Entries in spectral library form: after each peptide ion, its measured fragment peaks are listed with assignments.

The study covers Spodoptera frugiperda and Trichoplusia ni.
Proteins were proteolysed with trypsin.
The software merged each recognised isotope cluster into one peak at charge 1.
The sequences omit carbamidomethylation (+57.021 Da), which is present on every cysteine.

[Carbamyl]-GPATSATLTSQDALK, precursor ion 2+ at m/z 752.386
```text
	120.080 (5)
	129.102 (36) [y1-H2O]
	147.112 (22) [y1]
	155.082 (10)
	169.098 (11) [internal PA]
	184.679 (5)
	198.088 (56) [b2]
	214.087 (10)
	226.120 (10)
	241.132 (10) [a3]
	253.914 (6)
	260.197 (7) [y2]
	269.125 (68) [b3]
	270.146 (19) [internal PAT]
	305.159 (6)
	309.157 (8)
	327.167 (21)
	331.234 (11) [y3]
	334.142 (6)
	352.164 (12) [b4-H2O]
	370.174 (20) [b4]
	410.201 (8)
	421.180 (11)
	439.194 (25) [b5-H2O]
	446.261 (12) [y4]
	510.230 (7) [b6-H2O]
	511.249 (12)
	564.942 (6)
	574.328 (10) [y5]
	611.275 (7) [b7-H2O]
	614.837 (35)
	615.330 (22)
	661.350 (27) [y6]
	693.369 (9) [y14-H2O²⁺]
	702.373 (20) [y14²⁺]
	717.408 (10)
	721.538 (6)
	762.403 (59) [y7]
	875.476 (41) [y8]
	976.532 (100) [y9]
	1047.571 (75) [y10]
	1116.605 (8) [y11-H2O]
	1131.609 (7)
	1134.593 (58) [y11]
	1228.661 (33)
	1235.651 (81) [y12]
```
Match confidence: 90%

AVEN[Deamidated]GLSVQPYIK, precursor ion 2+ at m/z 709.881
```text
	129.102 (2) [y1-H2O]
	130.087 (4) [y1-NH3]
	136.076 (2) [imm. Y]
	143.118 (67) [a2]
	147.113 (9) [y1]
	171.113 (41) [b2]
	175.119 (2)
	187.108 (2) [internal SV]
	201.124 (3) [internal LS]
	227.066 (2)
	228.134 (2) [internal VQ]
	229.119 (3) [internal VE]
	233.128 (3) [internal PY-CO]
	258.144 (3) [internal GLS]
	260.197 (11) [y2]
	261.124 (13) [internal PY]
	284.088 (7) [internal EN[Deamidated]G-H2O]
	286.140 (3) [internal N[Deamidated]GL]
	300.155 (6) [b3]
	302.099 (3) [internal EN[Deamidated]G]
	315.167 (4) [internal SVQ]
	341.145 (2)
	351.168 (5)
	355.165 (2)
	369.178 (20)
	373.172 (2) [internal N[Deamidated]GLS]
	374.209 (8) [internal PYI]
	387.187 (5) [a4]
	389.182 (3) [internal QPY]
	397.172 (8) [b4-H2O]
	415.183 (3) [b4]
	423.268 (4)
	454.234 (3)
	457.246 (3)
	466.194 (15)
	469.277 (2)
	484.200 (8)
	520.314 (100) [y4]
	537.268 (2)
	557.289 (2)
	565.263 (6)
	575.283 (2)
	583.275 (2)
	585.282 (2)
	600.299 (5)
	612.340 (2)
	630.361 (12)
	631.348 (25) [y5-NH3]
	648.374 (17) [y5]
	688.367 (2)
	729.340 (4)
	747.441 (24) [y6]
	816.469 (1) [y7-H2O]
	817.451 (2) [y7-NH3]
	834.473 (71) [y7]
	860.413 (2)
	947.558 (19) [y8]
	973.500 (2)
	1004.578 (22) [y9]
	1101.588 (3) [y10-H2O]
	1102.572 (4) [y10-NH3]
	1119.604 (64) [y10]
	1230.637 (19) [y11-H2O]
	1248.648 (48) [y11]
```
Match confidence: 99%